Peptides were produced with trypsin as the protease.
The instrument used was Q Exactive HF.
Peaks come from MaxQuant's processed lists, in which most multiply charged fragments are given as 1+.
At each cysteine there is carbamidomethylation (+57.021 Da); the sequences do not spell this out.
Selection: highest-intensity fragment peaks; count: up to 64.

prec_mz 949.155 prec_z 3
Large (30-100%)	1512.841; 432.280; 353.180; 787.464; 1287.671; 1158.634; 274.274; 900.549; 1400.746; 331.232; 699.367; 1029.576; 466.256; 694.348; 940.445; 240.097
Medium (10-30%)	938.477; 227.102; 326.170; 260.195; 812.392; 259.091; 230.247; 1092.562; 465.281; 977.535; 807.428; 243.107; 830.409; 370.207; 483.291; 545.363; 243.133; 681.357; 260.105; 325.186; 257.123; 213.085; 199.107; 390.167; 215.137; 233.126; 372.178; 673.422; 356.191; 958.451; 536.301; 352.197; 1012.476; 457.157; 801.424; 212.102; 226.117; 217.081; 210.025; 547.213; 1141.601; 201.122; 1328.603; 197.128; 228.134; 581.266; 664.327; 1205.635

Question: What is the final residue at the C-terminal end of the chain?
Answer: K, lysine.

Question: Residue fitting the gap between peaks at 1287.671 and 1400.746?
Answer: The observed gap, 113.075, agrees with the residue mass of leucine or isoleucine (L/I), 113.084.

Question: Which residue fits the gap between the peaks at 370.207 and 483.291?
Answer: Subtraction gives 113.084, which matches the residue mass of leucine or isoleucine (L/I) (113.084).

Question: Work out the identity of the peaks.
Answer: y2 +LK = 260.195, y3 +A = 331.232, y4 +T = 432.280, y5 +L = 545.363, y6 +Q = 673.422, y7 +N = 787.464, y8 +I = 900.549, y10 +EE = 1158.634, y11 +E = 1287.671, y12 +L = 1400.746, b2 +QQ = 257.123, b3 +L = 370.207, b4 +L = 483.291, b6 +SE = 699.367, b7 +M = 830.409, b8 +Q = 958.451, y10-NH3 = 1141.601, b2-NH3 = 240.097, b3-H2O = 352.197, b3-NH3 = 353.180, b4-H2O = 465.281, b6-H2O = 681.357, b7-H2O = 812.392, b8-H2O = 940.445, b9-NH3 = 1012.476, b12-H2O = 1328.603, internal-LT-H2O = 197.128, internal-LS = 201.122, internal-LT = 215.137, internal-SE = 217.081, internal-IN = 228.134, internal-NQ = 243.107, internal-LE = 243.133, internal-EE = 259.091, internal-MQ = 260.105, internal-INQ = 356.191

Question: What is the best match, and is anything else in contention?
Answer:
  QQLLSEMQATTDVLEEEINQLTALK	99%

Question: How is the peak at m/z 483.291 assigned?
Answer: m/z 483.291: b4, the first 4 residues (QQLL), charge 1+.

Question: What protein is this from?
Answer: Coiled-coil domain-containing protein 40 (Ccdc40, Q8BI79), residues 1084 to 1108.

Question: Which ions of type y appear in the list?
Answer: y2, y3, y4, y5, y6, y7, y8, y10, y11 and y12.